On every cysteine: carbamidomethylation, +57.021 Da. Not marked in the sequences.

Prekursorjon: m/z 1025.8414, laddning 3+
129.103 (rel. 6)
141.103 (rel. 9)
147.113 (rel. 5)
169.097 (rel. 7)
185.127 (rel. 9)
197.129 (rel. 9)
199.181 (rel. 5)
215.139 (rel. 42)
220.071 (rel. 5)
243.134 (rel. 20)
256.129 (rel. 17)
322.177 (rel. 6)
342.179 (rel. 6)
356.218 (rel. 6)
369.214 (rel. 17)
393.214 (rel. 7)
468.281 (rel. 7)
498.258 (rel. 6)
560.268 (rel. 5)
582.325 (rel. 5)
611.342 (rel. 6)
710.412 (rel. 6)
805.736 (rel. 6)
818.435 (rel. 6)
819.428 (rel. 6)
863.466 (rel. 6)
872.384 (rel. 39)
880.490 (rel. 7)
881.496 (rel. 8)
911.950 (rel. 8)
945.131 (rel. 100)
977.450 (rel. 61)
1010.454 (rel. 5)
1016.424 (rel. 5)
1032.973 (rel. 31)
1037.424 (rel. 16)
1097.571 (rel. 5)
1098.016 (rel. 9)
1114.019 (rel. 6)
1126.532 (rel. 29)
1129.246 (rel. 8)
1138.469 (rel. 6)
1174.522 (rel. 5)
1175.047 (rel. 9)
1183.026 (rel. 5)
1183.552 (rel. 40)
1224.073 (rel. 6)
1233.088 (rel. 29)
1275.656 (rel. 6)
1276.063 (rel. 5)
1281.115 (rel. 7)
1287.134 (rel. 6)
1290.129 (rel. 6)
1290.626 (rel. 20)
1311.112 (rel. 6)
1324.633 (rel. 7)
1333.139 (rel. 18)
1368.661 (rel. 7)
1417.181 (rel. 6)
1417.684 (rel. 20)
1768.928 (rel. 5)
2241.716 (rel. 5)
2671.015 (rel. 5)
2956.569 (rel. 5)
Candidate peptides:
1. ELPASLVNGLQPLPAHQENGFSTN(+0.98)GPSGDK [0.75]
2. ELPASLVNGLQPLPAHQEN(+0.98)GFSTNGPSGDK [0.10]
The site of the modification is ambiguous.
Source protein: MAP7 domain-containing protein 1 (MAP7D1, Q3KQU3); Position in protein: 779-808; Neutral mass: 3074.502 Da
Annotated peaks for the leading candidate:
129.103  y_1-H2O
141.103  internal PA-CO
147.113  y_1
169.097  internal PA
215.139  a_2
243.134  b_2
256.129  internal PAS
322.177  b_3-H2O
369.214  internal LPAS
393.214  b_4-H2O
468.281  internal PASLV
498.258  b_5
560.268  y_6
582.325  internal PASLVN
611.342  b_6
710.412  b_7
863.466  b_9-H2O
872.384  y_17++
945.131  y_28+++
977.450  y_19++
1010.454  y_10
1032.973  y_20-NH3++
1098.016  y_21++
1126.532  y_22++
1175.047  y_23-NH3++
1183.552  y_23++
1224.073  y_24-H2O++
1233.088  y_24++
1281.115  y_25-NH3++
1287.134  b_25++
1324.633  y_26-NH3++
1333.139  y_26++
1368.661  y_27++
1417.181  y_28++
1417.684  y_28++ isotope

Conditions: Taxonomy: Homo sapiens. Sample details: material: cells; strain: 143B.TK- and its rho0 derivative (mixed); method: SILAC labelling, Q Exactive; silac mix: rho0 cells versus parental 143B.TK- cells. The digest was prepared with trypsin. Fragmentation method: HCD.